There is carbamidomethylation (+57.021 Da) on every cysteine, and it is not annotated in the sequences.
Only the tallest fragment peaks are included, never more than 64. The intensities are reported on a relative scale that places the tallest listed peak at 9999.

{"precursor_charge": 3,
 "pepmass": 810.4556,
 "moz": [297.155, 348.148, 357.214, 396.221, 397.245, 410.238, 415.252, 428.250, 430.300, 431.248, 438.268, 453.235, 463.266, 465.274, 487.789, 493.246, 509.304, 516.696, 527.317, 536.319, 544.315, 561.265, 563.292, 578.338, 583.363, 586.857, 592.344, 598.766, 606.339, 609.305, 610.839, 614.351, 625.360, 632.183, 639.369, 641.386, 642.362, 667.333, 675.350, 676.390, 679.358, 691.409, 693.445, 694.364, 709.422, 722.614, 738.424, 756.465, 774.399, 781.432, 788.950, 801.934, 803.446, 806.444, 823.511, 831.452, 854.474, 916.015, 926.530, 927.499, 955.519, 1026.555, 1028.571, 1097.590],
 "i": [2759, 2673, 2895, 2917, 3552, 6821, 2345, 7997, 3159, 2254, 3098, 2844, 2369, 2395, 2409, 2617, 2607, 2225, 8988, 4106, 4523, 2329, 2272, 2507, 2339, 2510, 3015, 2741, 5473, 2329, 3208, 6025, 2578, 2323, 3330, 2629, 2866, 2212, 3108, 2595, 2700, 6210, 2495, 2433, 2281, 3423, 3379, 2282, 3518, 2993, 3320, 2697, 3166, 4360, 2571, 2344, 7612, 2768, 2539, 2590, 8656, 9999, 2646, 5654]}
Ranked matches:
* AAATLVSLLTFMIAATYNFAVLK (probable)
Mods: none
Formula: C115H185N25O30S
Calculated monoisotopic mass: 2428.3440 Da
Share of listed intensity explained: 39%
Backbone bonds with an ion: 9 of 22
Neutral mass: 2428.345 Da
Labelled peaks: y9 at 1026.555, b6 at 527.317, y8 at 955.519, b5 at 428.250, y7 at 854.474, b5-18 at 410.238, y6 at 691.409, b7 at 614.351, y10 at 1097.590, y4 at 430.300, int AATL at 357.214, b4-18 at 297.155, int LTFM at 493.246, b6-18 at 509.304, int SLLT at 415.252, b8-18 at 709.422

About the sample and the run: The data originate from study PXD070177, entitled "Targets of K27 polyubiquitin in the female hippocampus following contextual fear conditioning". The sample was sourced from Rattus norvegicus. Sample details: strain: Sprague-Dawley; material: dorsal hippocampus CA1; extract: K27 polyubiquitin immunoprecipitation; sex: female. Peptides were produced with trypsin as the protease. The mass spectrometer used for acquisition was Bruker Daltonics timsTOF series.